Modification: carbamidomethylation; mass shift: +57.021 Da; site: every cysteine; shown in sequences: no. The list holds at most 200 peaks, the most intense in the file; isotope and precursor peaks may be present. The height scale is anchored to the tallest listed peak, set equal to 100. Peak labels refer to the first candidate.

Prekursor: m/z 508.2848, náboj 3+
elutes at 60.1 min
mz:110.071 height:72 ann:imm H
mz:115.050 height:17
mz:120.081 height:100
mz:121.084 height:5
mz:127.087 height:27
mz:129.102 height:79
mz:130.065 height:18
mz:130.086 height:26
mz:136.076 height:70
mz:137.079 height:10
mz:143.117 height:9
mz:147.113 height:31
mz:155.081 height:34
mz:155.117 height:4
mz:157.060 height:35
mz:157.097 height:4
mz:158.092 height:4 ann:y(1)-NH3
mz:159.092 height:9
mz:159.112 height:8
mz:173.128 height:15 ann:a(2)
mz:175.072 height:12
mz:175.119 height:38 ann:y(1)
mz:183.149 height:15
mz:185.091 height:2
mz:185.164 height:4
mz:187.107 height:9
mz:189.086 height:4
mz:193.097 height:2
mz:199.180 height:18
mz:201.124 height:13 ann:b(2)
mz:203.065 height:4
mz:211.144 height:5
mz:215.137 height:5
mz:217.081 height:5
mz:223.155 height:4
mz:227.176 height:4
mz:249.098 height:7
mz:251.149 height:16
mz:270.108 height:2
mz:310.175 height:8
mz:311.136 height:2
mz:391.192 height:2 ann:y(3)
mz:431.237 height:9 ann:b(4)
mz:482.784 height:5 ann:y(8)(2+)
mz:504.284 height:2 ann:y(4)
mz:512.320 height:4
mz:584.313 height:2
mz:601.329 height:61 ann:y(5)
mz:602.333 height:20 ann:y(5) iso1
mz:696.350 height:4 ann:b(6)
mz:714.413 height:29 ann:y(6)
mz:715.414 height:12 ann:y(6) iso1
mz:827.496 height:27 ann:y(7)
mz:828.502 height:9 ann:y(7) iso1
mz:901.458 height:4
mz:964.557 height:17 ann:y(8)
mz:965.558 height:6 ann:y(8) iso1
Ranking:
- LSVMQHLLPLSER (confidence 99%)
PTMs: none
Elemental formula: C67H115N19O19S
Calculated mass: 1521.8337 Da
Precursor error: -0.8 ppm
Bond coverage: 9 of 12
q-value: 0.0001
Precursor neutral mass: 1521.833 Da

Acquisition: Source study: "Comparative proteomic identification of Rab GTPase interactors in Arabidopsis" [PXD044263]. The sample under study is from Arabidopsis thaliana. Recorded for this sample: strain: Col-0; material: roots; treatment: naphthyl acetic acid; dose: 5 µM; time: 3 days after treatment (17 days growth); medium: 0.3x Murashige and Skoog, 1% sucrose, liquid; extract: anti-GFP co-immunoprecipitation of crosslinked microsomes. The enzyme used for digestion was trypsin. The experiment used Q Exactive as its mass spectrometer.